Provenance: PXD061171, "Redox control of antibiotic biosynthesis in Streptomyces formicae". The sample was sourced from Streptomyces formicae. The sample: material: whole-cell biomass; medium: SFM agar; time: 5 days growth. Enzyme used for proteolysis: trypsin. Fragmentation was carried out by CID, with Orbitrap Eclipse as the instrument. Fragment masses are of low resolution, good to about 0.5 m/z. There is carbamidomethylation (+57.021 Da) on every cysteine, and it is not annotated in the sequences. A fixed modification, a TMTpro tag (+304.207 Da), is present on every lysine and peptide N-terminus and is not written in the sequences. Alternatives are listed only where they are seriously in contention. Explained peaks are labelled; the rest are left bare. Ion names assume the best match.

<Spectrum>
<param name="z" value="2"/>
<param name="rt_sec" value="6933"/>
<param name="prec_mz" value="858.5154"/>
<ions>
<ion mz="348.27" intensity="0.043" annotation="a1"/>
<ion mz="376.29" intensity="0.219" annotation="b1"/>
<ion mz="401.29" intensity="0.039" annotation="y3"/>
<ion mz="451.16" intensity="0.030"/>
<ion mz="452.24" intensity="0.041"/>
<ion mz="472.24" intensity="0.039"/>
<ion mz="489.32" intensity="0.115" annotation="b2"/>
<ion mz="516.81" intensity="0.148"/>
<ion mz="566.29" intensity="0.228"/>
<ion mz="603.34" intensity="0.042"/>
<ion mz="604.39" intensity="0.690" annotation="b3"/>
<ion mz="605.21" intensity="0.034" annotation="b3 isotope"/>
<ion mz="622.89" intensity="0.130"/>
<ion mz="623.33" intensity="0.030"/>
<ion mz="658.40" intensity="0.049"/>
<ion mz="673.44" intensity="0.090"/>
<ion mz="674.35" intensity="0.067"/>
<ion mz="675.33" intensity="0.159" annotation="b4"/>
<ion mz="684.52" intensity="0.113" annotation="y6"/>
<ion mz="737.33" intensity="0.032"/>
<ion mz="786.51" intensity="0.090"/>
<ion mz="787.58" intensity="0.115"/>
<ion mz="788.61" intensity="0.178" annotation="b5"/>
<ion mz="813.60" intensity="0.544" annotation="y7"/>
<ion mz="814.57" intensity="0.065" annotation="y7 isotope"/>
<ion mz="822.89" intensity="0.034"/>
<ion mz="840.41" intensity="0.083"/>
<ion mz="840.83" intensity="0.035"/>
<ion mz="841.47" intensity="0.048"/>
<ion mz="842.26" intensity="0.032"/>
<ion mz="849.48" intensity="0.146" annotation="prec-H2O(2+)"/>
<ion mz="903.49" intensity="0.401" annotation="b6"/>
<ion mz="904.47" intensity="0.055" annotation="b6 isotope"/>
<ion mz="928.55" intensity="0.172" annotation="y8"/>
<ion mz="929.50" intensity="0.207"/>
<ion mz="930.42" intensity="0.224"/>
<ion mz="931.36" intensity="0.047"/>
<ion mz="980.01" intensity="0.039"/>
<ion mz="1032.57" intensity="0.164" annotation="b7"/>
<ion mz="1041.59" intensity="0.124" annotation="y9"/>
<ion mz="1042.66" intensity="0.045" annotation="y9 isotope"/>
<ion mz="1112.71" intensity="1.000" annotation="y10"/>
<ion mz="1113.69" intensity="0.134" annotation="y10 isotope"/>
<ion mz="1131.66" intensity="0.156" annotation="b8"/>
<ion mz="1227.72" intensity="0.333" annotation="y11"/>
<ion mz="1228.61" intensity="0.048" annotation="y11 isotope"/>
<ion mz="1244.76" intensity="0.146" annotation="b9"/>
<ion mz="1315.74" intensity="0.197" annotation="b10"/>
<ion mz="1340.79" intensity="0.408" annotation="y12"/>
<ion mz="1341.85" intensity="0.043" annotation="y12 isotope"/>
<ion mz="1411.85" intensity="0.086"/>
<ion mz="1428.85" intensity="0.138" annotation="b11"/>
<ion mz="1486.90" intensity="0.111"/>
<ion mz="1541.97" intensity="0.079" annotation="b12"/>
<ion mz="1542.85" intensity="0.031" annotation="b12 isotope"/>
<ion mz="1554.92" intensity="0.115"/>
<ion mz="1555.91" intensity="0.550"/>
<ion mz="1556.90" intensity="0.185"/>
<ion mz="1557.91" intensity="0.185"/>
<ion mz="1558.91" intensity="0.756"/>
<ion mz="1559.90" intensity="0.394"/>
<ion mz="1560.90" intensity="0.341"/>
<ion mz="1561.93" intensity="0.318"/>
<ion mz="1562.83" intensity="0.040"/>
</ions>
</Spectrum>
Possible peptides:
#1 ALDAIDEVIALIR	99%
Modified residues: only the fixed ones | Elemental formula: C71[13C]7H135N17[15N]2O23 | Monoisotopic mass: 1715.0154 Da | Precursor error: +0.5 ppm | Share of listed intensity explained: 55% | From protein: DNA gyrase subunit A (gyrA, A0ABY3WC00) | Protein positions: 402-414 | Taxon: Streptomyces formicae | Neutral mass: 1715.016 Da | Residues whose order the peaks leave open: none